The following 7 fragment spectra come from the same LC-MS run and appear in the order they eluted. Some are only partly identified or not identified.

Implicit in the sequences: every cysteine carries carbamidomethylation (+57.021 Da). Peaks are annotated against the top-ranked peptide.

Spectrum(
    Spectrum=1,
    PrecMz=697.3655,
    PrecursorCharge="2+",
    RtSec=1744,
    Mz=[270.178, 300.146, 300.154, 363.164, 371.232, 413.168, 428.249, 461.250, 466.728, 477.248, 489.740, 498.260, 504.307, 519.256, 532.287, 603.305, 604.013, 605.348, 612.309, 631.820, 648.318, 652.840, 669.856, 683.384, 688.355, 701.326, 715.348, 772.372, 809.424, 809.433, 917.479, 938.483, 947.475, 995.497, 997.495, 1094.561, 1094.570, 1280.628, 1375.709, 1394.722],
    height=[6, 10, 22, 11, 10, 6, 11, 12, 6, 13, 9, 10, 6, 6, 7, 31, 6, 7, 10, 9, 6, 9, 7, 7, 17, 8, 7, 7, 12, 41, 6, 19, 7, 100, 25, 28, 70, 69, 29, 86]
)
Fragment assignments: [(477.248, "y4"), (605.348, "y5 +K"), (809.433, "y7 +GF"), (938.483, "y8 +E"), (995.497, "y9 +G"), (498.260, "y9++"), (1094.570, "y10 +V"), (612.309, "y11++ +E"), (1280.628, "y12 +G"), (300.154, "b3 +LGE"), (917.479, "b9"), (489.740, "y9-NH3++"), (603.305, "y11-H2O++"), (631.820, "y12-H2O++"), (688.355, "prec-H2O++"), (461.250, "int GFKQ")]
Potential peptides:
1) LGEVGEGFKQAMK: 99%
Chemical formula: C61H100N16O19S
Explained intensity: 58%
Bonds covered: 8 of 12

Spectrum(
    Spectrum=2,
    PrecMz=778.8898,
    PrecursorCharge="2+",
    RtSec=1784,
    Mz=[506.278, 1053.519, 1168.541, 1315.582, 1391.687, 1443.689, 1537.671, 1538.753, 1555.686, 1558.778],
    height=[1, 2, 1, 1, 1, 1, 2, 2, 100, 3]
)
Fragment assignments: [(1315.582, "y12"), (1443.689, "y13 +K"), (1391.687, "b13")]
Potential peptides:
1) IKTSNTGMDSEVKF: 60%

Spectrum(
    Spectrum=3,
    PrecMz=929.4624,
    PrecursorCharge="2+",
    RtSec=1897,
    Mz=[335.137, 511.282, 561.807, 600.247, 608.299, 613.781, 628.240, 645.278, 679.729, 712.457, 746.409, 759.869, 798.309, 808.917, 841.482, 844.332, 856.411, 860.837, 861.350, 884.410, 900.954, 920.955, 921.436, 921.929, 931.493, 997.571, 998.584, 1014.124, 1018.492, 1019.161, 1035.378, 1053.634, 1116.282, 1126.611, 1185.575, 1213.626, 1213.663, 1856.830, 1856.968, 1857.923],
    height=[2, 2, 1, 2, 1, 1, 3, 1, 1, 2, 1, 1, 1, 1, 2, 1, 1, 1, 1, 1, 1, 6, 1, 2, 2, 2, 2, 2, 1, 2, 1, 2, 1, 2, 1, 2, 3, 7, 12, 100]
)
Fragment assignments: [(712.457, "y6"), (841.482, "y7 +E"), (997.571, "y9 +GV"), (1126.611, "y10 +E"), (1213.663, "y11 +S"), (900.954, "y15++"), (645.278, "b5"), (861.350, "b7 +SE"), (856.411, "b15++"), (628.240, "b5-NH3"), (844.332, "b7-NH3"), (920.955, "prec-NH3++"), (1857.923, "prec")]
Potential peptides:
1) GFYNYSEGVERPIAQK: 90%
Chemical formula: C84H124N22O26
Explained intensity: 69%
Bonds covered: 7 of 15

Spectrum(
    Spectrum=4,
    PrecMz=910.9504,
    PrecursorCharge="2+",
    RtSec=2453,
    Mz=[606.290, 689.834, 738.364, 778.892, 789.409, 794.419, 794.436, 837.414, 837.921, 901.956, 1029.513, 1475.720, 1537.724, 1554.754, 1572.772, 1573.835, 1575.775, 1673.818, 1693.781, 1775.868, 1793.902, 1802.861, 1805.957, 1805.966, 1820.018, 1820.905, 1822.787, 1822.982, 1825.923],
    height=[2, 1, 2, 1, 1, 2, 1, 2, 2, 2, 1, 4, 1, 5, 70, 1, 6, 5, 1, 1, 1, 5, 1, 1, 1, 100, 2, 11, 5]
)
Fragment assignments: [(689.834, "y11++"), (1475.720, "y12 +P"), (738.364, "y12++"), (1572.772, "y13 +P"), (1673.818, "y14 +T"), (837.414, "y14++"), (606.290, "b5"), (1554.754, "y13-H2O"), (837.921, "y14++ isotope")]
Potential peptides:
1) FTPPYSLFNNKDYSK: 90%
Chemical formula: C86H121N19O25
Explained intensity: 39%
Bonds covered: 5 of 14

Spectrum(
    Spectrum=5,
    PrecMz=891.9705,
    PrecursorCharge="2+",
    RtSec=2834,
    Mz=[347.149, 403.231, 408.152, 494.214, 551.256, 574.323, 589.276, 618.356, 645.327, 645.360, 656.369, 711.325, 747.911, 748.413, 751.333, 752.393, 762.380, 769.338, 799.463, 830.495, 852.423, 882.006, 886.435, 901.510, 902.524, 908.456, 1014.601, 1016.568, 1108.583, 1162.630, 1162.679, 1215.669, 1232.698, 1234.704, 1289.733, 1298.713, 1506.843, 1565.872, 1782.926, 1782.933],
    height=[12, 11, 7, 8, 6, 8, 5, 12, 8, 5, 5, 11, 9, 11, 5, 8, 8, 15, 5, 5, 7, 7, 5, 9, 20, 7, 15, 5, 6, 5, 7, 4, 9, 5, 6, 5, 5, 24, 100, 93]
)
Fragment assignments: [(901.510, "y8"), (1014.601, "y9 +I"), (1232.698, "y11 +AF"), (1289.733, "y12 +G"), (645.360, "y12++"), (494.214, "b5"), (769.338, "b8 +GAF"), (1215.669, "y11-NH3"), (751.333, "b8-H2O"), (1782.933, "prec")]
Potential peptides:
1) SMAGFGAFIAGDKEIIR: 90%
Chemical formula: C80H127N21O23S
Explained intensity: 34%
Bonds covered: 4 of 16

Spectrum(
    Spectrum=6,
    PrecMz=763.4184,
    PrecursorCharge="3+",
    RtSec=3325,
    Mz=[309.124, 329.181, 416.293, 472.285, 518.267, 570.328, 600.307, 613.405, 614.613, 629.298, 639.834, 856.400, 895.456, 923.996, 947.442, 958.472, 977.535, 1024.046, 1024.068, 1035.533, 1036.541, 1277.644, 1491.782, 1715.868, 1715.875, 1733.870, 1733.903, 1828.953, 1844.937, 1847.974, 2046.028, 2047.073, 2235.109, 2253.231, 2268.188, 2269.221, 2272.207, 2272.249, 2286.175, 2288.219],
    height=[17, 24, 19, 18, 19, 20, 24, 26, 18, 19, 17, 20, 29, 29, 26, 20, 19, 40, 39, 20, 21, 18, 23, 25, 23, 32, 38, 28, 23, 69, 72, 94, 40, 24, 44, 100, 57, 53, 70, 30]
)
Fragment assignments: [(613.405, "y5"), (1035.533, "y8 +DFC"), (518.267, "y8++"), (1277.644, "y10 +IE"), (1491.782, "y12 +TL"), (1733.903, "y14 +NQ"), (923.996, "y15++ +L"), (2047.073, "y17 +SI"), (1024.046, "y17++"), (329.181, "b3 +QIS"), (1715.875, "y14-H2O"), (1828.953, "y15-H2O"), (2288.219, "prec"), (1036.541, "y8 isotope")]
Potential peptides:
1) QISILNQTLIEDFCIQKPK: 90%
Chemical formula: C102H170N26O31S
Explained intensity: 32%
Bonds covered: 8 of 18

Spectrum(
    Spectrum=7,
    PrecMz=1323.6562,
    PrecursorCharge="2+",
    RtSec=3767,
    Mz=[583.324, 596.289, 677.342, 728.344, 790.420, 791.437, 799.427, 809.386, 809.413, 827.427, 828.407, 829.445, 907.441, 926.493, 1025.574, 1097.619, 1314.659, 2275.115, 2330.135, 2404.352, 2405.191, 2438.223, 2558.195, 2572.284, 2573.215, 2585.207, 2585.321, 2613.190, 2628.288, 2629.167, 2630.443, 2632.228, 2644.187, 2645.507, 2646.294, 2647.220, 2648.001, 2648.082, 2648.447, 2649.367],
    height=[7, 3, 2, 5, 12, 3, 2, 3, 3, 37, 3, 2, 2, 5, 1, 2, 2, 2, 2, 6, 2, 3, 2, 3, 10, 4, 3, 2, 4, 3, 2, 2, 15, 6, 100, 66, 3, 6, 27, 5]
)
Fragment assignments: [(2275.115, "y21"), (728.344, "b6"), (827.427, "b7 +V"), (596.289, "b5-H2O"), (809.413, "b7-H2O"), (907.441, "b8-NH3"), (1314.659, "prec-H2O++"), (2646.294, "prec")]
Potential peptides:
1) ELEELNVPGEIVESLSSSEESITR: 60%

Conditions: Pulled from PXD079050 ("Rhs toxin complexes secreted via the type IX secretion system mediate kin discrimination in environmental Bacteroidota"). The biological material was derived from Chryseobacterium nematophagum. Experimental condition: material: culture supernatant (secreted proteins); time: overnight culture; extract: TCA precipitation. Enzyme: trypsin. Instrument: timsTOF HT.